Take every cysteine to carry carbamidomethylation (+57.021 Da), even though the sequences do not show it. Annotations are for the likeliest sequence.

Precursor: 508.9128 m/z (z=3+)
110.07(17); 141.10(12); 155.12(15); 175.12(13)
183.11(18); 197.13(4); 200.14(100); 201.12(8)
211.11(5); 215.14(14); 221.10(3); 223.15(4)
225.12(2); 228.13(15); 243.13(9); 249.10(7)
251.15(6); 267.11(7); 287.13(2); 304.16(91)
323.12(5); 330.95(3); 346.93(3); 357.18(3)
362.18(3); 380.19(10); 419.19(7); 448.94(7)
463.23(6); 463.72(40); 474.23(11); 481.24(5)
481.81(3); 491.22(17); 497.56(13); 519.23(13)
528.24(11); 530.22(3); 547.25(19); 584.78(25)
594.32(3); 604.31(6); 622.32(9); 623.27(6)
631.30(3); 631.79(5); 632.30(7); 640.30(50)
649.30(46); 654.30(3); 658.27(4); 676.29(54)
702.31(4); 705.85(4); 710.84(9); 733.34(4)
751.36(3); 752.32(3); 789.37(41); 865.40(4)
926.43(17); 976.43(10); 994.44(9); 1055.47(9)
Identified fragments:
m/z 110.07: immonium H
m/z 175.12: y1
m/z 200.14: a2
m/z 211.11: b2-NH3
m/z 215.14: IE-CO internal
m/z 223.15: HI-CO internal
m/z 225.12: IE-H2O internal
m/z 228.13: b2
m/z 243.13: IE internal
m/z 249.10: EH-H2O internal
m/z 251.15: HI internal
m/z 267.11: EH internal
m/z 287.13: y2-NH3
m/z 304.16: y2
m/z 357.18: b3
m/z 362.18: LEH-H2O internal
m/z 380.19: LEH internal
m/z 419.19: y3
m/z 463.72: y7++
m/z 481.24: b8-NH3++
m/z 519.23: y8-H2O++
m/z 528.24: y8++
m/z 547.25: y4
m/z 584.78: y9++
m/z 640.30: y10-H2O++
m/z 649.30: y10++
m/z 658.27: y5-H2O
m/z 676.29: y5
m/z 705.85: y11++
m/z 789.37: y6
m/z 926.43: y7
m/z 1055.47: y8
Leading candidate: NIELEHIEQDER
How sure: 99%
Modified residues: none
Elemental formula: C63H101N19O25
Monoisotopic mass: 1523.7216 Da
Mass error: -3.3 ppm
Share of listed intensity explained: 75%
Bond coverage: 11 of 11
Measured neutral mass: 1523.717 Da
Order taken from the database: none

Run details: The sample was sourced from Homo sapiens. How were the ions fragmented? By HCD.